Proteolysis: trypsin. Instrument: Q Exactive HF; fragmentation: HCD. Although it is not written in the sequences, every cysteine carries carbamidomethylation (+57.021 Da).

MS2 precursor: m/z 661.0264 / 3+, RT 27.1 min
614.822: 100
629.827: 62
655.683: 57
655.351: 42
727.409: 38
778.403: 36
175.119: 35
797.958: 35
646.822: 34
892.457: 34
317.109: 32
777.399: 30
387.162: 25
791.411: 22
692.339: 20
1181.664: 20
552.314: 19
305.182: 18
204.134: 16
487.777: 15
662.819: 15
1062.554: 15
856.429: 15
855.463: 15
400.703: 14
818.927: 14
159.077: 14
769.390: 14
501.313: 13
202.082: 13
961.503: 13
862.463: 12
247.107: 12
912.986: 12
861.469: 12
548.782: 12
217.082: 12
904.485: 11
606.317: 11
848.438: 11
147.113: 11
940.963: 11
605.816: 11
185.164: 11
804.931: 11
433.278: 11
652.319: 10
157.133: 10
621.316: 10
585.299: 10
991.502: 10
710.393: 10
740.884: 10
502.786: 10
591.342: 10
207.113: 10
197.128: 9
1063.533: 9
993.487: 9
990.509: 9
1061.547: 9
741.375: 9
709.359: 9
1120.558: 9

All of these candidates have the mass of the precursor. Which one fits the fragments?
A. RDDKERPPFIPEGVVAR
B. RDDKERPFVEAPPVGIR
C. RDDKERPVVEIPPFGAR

A, which is RDDKERPPFIPEGVVAR. Counting the matched b and y ions gives 13 for A, 10 for B and 8 for C.

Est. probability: 0.99
Annotation: {"precursor-NH3+++ 13C": 655.683, "precursor-NH3+++": 655.351, "y7": 727.409, "y1": 175.119, "y14++": 797.958, "b3": 387.162, "y11": 1181.664, "internal PPFIP": 552.314, "y15++": 855.463, "b6++": 400.703, "b14++": 818.927, "b13++": 769.390, "y5": 501.313, "y16++": 912.986, "y7-NH3": 710.393, "b12++": 740.884, "y11++": 591.342}